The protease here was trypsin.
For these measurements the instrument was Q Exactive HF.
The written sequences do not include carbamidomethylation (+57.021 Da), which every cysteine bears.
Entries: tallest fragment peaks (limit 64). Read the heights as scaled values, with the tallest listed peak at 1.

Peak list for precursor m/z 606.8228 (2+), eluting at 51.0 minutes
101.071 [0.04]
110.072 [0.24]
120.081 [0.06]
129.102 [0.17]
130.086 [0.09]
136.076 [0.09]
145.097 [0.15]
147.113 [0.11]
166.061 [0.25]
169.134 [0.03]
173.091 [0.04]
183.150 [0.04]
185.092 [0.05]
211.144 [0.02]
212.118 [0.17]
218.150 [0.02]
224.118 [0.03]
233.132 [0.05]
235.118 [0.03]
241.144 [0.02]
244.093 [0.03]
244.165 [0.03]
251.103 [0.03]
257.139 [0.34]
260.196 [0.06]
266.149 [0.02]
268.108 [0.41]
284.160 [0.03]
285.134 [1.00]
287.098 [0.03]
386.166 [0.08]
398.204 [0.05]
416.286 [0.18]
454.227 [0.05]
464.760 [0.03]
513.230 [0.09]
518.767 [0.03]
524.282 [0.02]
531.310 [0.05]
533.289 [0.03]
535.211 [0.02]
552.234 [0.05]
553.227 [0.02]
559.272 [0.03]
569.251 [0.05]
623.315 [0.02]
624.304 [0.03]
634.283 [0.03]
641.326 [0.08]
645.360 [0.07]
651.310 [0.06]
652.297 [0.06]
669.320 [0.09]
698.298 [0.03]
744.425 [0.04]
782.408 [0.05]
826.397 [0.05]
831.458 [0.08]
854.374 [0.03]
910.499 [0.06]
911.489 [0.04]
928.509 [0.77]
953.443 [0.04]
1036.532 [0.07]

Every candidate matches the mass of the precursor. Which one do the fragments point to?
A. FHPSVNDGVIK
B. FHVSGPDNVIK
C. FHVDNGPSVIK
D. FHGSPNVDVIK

A - FHPSVNDGVIK. Matched b and y ions: 13 for A, 8 for B, 8 for C and 8 for D.

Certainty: 0.99
Fragment matches:
ion	m/z
H immonium	110.07
F immonium	120.08
y1-18	129.10
y1-17	130.09
y1	147.11
int(PS)	185.09
int(HP)	235.12
a2	257.14
y2	260.20
int(PSV-18)	266.15
int(PSV)	284.16
b2	285.13
int(NDG)	287.10
int(VNDG)	386.17
int(PSVN)	398.20
y4	416.29
y9^2+	464.76
int(PSVND)	513.23
y10-18^2+	524.28
y5	531.31
y10^2+	533.29
y6	645.36
y7	744.43
y8	831.46
b8	854.37
y9-18	910.50
y9-17	911.49
y9	928.51
b9	953.44